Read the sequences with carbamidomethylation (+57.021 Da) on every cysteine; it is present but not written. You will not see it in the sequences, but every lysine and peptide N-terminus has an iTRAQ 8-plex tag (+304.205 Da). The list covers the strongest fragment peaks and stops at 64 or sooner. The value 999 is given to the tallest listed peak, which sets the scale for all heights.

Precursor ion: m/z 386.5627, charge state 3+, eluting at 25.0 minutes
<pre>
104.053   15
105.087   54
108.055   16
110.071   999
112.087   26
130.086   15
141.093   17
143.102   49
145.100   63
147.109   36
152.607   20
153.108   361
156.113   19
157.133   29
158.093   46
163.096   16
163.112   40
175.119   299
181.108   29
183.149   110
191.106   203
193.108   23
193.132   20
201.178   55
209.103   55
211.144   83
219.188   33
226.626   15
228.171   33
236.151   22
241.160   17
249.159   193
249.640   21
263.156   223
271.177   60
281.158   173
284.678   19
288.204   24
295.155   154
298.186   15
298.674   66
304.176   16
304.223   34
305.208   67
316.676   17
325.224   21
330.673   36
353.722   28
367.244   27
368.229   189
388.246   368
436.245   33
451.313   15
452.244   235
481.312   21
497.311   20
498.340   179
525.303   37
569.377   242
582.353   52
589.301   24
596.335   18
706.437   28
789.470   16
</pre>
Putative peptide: M[Oxidation]HAIPLR
P(correct): 0.99
Modified residues: oxidation on M1; Theoretical neutral mass: 1156.6694 Da; Precursor mass error: -2.7 ppm; Bonds covered: 6 of 6; Observed mass: 1156.666 Da
Annotation:
y1 175.119
y2 288.204
y3^2 193.132
y4 498.340
y5 569.377
y6 706.437
y6^2 353.722
y6^3 236.151
b1 452.244
b2 589.301
b2^2 295.155
b3^2 330.673
y1-NH3 158.093
y2-NH3 271.177
y3-H2O 367.244
y3-NH3 368.229
y4-NH3 481.312
y4-NH3^2 241.160
int. HA-CO 181.108
int. IP-CO 183.149
int. HA 209.103
int. IP 211.144
Imm-M 104.053
Imm-H 110.071
Imm-R-NH3 112.087

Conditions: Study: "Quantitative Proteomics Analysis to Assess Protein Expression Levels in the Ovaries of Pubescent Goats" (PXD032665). The sample comes from Capra hircus. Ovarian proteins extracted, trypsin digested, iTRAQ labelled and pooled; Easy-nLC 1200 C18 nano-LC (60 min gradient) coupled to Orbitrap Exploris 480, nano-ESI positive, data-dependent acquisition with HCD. Sample conditions: strain: Anhui white goat; material: ovary; itraq mix: prepubertal and pubertal ovaries. The protease used was trypsin.